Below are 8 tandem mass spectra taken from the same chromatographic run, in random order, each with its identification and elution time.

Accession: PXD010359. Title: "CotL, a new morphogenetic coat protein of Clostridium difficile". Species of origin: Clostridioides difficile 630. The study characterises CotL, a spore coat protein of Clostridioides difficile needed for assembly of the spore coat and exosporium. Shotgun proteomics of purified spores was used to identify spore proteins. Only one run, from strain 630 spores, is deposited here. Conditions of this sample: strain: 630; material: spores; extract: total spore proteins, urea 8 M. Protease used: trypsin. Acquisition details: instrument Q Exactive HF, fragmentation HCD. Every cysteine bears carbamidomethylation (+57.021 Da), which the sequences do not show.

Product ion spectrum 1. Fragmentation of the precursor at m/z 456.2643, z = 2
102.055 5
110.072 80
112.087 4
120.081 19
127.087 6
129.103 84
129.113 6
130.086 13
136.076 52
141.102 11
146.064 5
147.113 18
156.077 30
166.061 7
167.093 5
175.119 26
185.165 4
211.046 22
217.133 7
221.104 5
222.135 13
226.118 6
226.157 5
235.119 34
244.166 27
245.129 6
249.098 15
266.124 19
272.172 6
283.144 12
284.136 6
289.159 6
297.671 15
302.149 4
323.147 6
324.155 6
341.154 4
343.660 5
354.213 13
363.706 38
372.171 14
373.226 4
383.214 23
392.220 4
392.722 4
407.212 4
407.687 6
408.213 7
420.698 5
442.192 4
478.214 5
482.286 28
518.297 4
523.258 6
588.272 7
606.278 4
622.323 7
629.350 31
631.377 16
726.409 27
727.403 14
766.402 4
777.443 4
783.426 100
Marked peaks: 175.12 y1, 383.21 y3, 482.29 y4, 629.35 y5, 726.41 y6, 363.71 y6++, 783.43 y7, 392.22 y7++, 766.40 y7-NH3, 302.15 internal GPF, 110.07 imm. H, 112.09 imm. R-NH3, 120.08 imm. F, 129.11 imm. R, 392.72 y7++ isotope
Interpretation: KGPFVHAR [99%]
Recorded at 14.6 min

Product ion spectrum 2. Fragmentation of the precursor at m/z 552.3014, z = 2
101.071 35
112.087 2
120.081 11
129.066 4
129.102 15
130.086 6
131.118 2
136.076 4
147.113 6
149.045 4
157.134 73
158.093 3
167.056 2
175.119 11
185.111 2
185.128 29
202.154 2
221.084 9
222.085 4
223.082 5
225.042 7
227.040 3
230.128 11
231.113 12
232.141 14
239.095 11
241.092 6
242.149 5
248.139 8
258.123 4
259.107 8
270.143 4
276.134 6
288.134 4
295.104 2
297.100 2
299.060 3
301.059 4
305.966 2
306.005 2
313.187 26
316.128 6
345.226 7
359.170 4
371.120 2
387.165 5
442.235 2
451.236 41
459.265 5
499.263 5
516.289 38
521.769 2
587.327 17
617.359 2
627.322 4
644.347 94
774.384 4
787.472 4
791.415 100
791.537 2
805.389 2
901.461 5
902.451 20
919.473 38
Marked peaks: 175.12 y1, 232.14 y2, 345.23 y3, 459.27 y4, 516.29 y5, 587.33 y6, 644.35 y7, 791.42 y8, 919.47 y9, 185.13 b2, 313.19 b3, 158.09 y1-NH3, 774.38 y8-NH3, 902.45 y9-NH3, 499.26 b5-H2O, 627.32 b7-H2O, 157.13 a2, 129.07 internal GA, 242.15 internal IQ, 248.14 internal QF-CO, 276.13 internal QF, 101.07 imm. Q, 112.09 imm. R-NH3, 120.08 imm. F
Interpretation: AIQFGAGNIGR [99%]
Recorded at 49.9 min

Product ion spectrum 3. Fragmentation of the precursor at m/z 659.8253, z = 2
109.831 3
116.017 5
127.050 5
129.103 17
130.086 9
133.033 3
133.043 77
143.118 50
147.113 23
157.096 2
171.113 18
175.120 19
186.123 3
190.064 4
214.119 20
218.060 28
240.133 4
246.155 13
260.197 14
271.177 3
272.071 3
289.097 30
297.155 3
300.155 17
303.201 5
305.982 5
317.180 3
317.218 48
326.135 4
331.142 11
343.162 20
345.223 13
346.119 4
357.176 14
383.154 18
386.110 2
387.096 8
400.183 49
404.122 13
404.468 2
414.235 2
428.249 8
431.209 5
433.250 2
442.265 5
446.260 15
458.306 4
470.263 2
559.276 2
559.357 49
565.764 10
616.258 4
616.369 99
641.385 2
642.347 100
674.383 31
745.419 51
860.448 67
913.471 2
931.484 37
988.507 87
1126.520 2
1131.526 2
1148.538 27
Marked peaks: 175.12 y1, 246.16 y2, 345.22 y3, 458.31 y4, 559.36 y5, 674.38 y6, 745.42 y7, 860.45 y8, 931.48 y9, 988.51 y10, 1148.54 y11, 171.11 b2, 331.14 b3, 913.47 y9-H2O, 565.76 y11-H2O++, 1126.52 b12-H2O, 143.12 a2, 190.06 internal CG-CO, 218.06 internal CG, 289.10 internal CGA, 404.12 internal CGAD, 133.04 imm. C(cam)
Interpretation: GICGADADTIVAR [99%]
Recorded at 45.0 min

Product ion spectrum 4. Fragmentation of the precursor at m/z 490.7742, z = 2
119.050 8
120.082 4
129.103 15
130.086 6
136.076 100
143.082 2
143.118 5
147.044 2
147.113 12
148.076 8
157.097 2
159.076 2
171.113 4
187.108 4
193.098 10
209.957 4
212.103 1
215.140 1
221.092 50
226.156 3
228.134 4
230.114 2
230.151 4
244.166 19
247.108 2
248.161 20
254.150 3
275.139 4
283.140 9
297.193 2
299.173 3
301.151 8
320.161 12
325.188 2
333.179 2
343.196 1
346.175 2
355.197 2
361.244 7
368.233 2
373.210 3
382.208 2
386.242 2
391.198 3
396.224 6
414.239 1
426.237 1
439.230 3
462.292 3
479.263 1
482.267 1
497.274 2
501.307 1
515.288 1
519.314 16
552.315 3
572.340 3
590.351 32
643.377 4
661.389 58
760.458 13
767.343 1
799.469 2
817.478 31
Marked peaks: 147.11 y1, 248.16 y2, 361.24 y3, 462.29 y4, 519.31 y5, 590.35 y6, 661.39 y7, 760.46 y8, 817.48 y9, 221.09 b2, 320.16 b3, 391.20 b4, 129.10 y1-H2O, 130.09 y1-NH3, 230.15 y2-H2O, 501.31 y5-H2O, 572.34 y6-H2O, 643.38 y7-H2O, 799.47 y9-H2O, 193.10 a2, 482.27 p-NH3++, 143.08 internal AA, 143.12 internal VA-CO, 157.10 internal GV, 159.08 internal GT, 171.11 internal VA, 212.10 internal AGT-H2O, 215.14 internal TI, 228.13 internal GVA, 230.11 internal AGT, 299.17 internal GVAA, 301.15 internal AAGT, 343.20 internal AGTI, 373.21 internal GTIT, 136.08 imm. Y
Interpretation: YGVAAGTITK [99%]
Recorded at 32.9 min

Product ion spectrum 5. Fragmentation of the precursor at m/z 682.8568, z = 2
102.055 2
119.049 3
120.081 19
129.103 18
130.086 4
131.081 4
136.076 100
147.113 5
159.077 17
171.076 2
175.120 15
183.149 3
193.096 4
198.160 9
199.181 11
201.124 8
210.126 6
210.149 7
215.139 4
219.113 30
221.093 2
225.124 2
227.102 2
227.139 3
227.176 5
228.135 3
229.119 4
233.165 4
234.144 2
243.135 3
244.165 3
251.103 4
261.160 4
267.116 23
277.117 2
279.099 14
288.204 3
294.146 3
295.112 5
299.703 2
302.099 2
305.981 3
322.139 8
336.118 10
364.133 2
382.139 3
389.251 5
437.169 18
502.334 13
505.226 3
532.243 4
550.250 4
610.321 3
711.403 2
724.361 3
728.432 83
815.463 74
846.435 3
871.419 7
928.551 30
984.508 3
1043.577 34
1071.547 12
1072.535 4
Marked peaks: 175.12 y1, 288.20 y2, 389.25 y3, 502.33 y4, 728.43 y6, 815.46 y7, 928.55 y8, 1043.58 y9, 159.08 b2, 322.14 b3, 437.17 b4, 550.25 b5, 711.40 y6-NH3, 532.24 b5-H2O, 131.08 a2, 294.15 a3, 193.10 internal GY-CO, 201.12 internal LS, 215.14 internal LT, 221.09 internal GY, 225.12 internal EL-H2O, 227.10 internal PE, 229.12 internal DL, 243.14 internal EL, 251.10 internal YD-CO, 279.10 internal YD, 336.12 internal GYD, 102.06 imm. E, 136.08 imm. Y
Interpretation: TGYDLSPELTLR [99%]
Recorded at 70.6 min

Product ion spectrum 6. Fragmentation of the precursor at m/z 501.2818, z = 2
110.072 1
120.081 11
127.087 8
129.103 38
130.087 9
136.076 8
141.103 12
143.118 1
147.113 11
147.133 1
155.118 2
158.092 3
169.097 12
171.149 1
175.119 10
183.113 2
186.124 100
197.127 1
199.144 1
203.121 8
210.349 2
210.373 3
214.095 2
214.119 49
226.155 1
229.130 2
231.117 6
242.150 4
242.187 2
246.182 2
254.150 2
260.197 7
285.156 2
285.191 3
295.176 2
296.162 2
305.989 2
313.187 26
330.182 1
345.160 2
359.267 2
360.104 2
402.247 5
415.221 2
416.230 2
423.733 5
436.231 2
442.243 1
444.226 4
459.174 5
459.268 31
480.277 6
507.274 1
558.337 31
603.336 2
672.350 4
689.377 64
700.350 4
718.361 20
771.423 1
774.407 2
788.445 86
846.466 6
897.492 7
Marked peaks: 175.12 y1, 402.25 y4, 459.27 y5, 558.34 y6, 689.38 y7, 788.45 y8, 214.12 b2, 313.19 b3, 444.23 b4, 158.09 y1-NH3, 229.13 y2-NH3, 442.24 y5-NH3, 672.35 y7-NH3, 771.42 y8-NH3, 295.18 b3-H2O, 296.16 b3-NH3, 186.12 a2, 285.19 a3, 416.23 a4, 171.15 internal VV-CO, 199.14 internal VV, 203.12 internal VM-CO, 231.12 internal VM, 285.16 internal GGVA, 345.16 internal MVGG
Interpretation: NVVMVGGVAR [99%]
Recorded at 41.7 min

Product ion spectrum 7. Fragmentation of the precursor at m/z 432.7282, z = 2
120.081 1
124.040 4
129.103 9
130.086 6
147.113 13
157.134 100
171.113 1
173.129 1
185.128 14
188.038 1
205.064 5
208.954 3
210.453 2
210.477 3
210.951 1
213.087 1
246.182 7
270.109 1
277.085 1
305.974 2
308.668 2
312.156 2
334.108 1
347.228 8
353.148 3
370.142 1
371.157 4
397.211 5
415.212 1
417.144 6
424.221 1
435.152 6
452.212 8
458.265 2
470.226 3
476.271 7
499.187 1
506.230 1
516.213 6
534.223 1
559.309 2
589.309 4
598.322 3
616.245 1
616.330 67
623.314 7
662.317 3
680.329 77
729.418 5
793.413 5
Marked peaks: 147.11 y1, 246.18 y2, 347.23 y3, 476.27 y4, 623.31 y5, 312.16 y5++, 680.33 y6, 793.41 y7, 397.21 y7++, 185.13 b2, 129.10 y1-H2O, 130.09 y1-NH3, 458.27 y4-H2O, 559.31 y5-CH4SO, 616.33 y6-CH4SO, 662.32 y6-H2O, 729.42 y7-CH4SO, 157.13 a2, 424.22 p-NH3++, 171.11 internal LG, 205.06 internal GM[+15.9949], 277.09 internal M[+15.9949]E, 334.11 internal GM[+15.9949]E, 435.15 internal GM[+15.9949]ET
Interpretation: ALGM[+15.9949]ETVK [99%]
Recorded at 20.5 min

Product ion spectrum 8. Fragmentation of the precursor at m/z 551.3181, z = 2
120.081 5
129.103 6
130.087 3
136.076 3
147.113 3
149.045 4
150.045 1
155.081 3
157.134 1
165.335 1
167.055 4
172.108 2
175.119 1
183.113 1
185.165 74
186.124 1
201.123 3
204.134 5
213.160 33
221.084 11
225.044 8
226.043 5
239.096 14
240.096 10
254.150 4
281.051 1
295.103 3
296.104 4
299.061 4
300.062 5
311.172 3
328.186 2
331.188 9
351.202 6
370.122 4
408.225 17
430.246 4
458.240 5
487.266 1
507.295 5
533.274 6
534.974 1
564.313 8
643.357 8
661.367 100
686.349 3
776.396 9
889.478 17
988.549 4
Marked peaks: 147.11 y1, 204.13 y2, 351.20 y3, 408.23 y4, 507.30 y5, 254.15 y5++, 564.31 y6, 661.37 y7, 331.19 y7++, 776.40 y8, 889.48 y9, 988.55 y10, 213.16 b2, 129.10 y1-H2O, 130.09 y1-NH3, 186.12 y2-H2O, 185.17 a2, 155.08 internal PG, 311.17 internal PGVG, 328.19 internal VLD, 458.24 internal PGVGF, 120.08 imm. F
Interpretation: IVLDPGVGFGK [99%]
Recorded at 68.5 min